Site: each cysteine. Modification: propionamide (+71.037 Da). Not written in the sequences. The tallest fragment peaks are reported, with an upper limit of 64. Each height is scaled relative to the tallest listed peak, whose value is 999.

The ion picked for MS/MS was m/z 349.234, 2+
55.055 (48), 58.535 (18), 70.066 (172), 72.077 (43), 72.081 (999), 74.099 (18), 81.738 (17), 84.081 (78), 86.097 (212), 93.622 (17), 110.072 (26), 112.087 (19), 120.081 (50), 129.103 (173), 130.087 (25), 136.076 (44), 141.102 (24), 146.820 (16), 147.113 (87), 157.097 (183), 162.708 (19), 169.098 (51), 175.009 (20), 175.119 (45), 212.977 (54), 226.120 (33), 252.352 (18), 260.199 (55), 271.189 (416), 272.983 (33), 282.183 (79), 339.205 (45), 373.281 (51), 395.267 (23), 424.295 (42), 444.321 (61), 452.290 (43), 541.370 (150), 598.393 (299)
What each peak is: 147.113 -> y1 +K, 260.199 -> y2 +L, 373.281 -> y3 +L, 444.321 -> y4 +A, 541.370 -> y5 +P, 271.189 -> y5 2+, 598.393 -> y6 +G, 157.097 -> b2 +VG, 130.087 -> y1-NH3, 129.103 -> a2, 141.102 -> int PA-CO, 169.098 -> int PA, 226.120 -> int GPA, 282.183 -> int PAL, 339.205 -> int GPAL, 395.267 -> int PALL, 70.066 -> immonium P, 72.081 -> immonium V, 84.081 -> immonium K-NH3, 86.097 -> immonium L/I
Top hit: VGPALLK [secure, 99%]
Modifications: none; Calculated mass: 696.4534 Da; Intensity explained: 84%; Backbone bonds with an ion: 6 of 6; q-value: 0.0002; Taxon: Bos taurus; Observed mass: 696.453 Da

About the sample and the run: The sample under study is from Bos taurus. The sample: strain: German Holstein; material: kidney cortex and medulla; medium: total mixed ration, 15% crude protein. Protease: trypsin. Data acquired on Q Exactive HF.